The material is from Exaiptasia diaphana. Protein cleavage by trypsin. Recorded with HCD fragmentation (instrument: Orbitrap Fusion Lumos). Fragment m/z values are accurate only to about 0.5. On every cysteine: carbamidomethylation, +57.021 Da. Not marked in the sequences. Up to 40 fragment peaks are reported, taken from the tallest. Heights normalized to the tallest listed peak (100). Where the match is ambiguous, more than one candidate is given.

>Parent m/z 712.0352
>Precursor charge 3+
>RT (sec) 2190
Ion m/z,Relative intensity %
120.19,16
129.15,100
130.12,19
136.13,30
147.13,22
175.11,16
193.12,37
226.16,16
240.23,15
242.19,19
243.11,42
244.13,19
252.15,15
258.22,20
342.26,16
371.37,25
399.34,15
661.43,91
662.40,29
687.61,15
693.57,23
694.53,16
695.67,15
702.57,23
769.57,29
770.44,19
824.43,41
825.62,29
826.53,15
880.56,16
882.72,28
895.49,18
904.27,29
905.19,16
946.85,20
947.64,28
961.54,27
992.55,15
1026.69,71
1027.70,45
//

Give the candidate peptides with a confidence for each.
1) LKELIFQETAHYPSSGASR, 99%

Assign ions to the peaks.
{"175.11": "y1", "661.43": "y7", "824.43": "y8", "961.54": "y9", "769.57": "y14^2+", "882.72": "y16^2+", "242.19": "b2", "371.37": "b3", "243.11": "b4^2+", "120.19": "Imm-F", "136.13": "Imm-Y", "662.40": "y7 isotope"}

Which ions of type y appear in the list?
y1, y7, y8, y9, y14 and y16.

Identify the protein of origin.
Mitogen-activated protein kinase (A0A913XSQ5), residues 340 to 358.

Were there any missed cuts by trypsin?
Count: 1. Location: after K2.